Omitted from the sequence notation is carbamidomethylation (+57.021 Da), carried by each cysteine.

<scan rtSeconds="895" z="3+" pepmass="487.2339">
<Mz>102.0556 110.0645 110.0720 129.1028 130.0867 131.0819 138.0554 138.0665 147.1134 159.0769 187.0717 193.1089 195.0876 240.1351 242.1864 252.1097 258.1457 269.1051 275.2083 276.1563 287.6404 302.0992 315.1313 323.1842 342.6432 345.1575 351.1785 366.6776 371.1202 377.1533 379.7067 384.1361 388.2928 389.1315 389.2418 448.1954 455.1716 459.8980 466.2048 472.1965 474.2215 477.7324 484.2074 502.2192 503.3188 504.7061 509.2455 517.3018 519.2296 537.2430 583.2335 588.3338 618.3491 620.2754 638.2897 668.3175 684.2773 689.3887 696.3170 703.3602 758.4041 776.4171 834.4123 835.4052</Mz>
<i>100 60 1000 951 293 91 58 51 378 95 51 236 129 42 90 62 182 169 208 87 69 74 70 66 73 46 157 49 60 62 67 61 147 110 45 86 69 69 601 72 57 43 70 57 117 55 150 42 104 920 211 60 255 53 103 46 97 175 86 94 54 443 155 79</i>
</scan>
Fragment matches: [(147.1134, "y1+"), (275.2083, "y2+"), (388.2928, "y3+"), (503.3188, "y4+"), (618.3491, "y5+"), (689.3887, "y6+"), (776.4171, "y7+"), (195.0876, "b2+"), (252.1097, "b3+"), (351.1785, "b4+"), (466.2048, "b5+"), (537.2430, "b6+"), (684.2773, "b7+"), (342.6432, "b7++"), (129.1028, "y1-H2O+"), (130.0867, "y1-NH3+"), (758.4041, "y7-H2O+"), (379.7067, "y7-H2O++"), (448.1954, "b5-H2O+"), (519.2296, "b6-H2O+"), (377.1533, "b8-H2O++"), (323.1842, "a4+"), (509.2455, "a6+"), (131.0819, "internal SA-CO"), (159.0769, "internal SA"), (187.0717, "internal DA"), (242.1864, "internal LK"), (302.0992, "internal ADD"), (389.1315, "internal SADD"), (110.0720, "H immonium")]
Candidates:
- HGGVDAM(ox)SADDLKK 99%
Modifications: oxidation on M7; Chemical formula: C59H98N18O23S; Theoretical neutral mass: 1458.6773 Da; Error: +1.8 ppm; Explained intensity: 72%; Bonds covered: 12 of 13; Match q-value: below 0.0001; Residues the ladder does not order: H1-G2

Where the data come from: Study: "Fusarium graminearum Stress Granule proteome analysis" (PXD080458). This sample is of Fusarium graminearum origin. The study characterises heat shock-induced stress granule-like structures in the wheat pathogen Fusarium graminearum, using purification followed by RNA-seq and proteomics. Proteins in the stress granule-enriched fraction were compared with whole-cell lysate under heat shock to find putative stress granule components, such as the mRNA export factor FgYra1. Sample conditions: extract: stress granule-enriched fraction. enzyme=trypsin. Instrument of acquisition: Q Exactive.